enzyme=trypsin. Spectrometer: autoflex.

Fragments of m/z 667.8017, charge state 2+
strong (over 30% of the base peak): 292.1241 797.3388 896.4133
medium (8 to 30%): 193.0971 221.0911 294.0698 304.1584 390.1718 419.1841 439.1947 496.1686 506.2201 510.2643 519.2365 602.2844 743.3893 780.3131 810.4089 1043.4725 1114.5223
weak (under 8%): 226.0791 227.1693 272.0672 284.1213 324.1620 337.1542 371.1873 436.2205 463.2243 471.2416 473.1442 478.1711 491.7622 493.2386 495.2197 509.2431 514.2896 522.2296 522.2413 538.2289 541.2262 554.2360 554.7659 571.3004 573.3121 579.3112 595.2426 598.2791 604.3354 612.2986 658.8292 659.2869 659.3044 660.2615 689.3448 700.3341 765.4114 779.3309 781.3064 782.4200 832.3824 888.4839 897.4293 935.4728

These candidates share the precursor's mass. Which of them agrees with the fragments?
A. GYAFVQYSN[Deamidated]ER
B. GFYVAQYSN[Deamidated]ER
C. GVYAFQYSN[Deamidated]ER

A

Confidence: confident
Ions assigned:
y2 304.1584
y3 419.1841
y4 506.2201
y6 797.3388
y7 896.4133
y8 1043.4725
y8++ 522.2413
y9 1114.5223
b2 221.0911
b3 292.1241
b4 439.1947
y6-H2O 779.3309
y6-NH3 780.3131
y6-H2O++ 390.1718
a2 193.0971
p-NH3++ 659.2869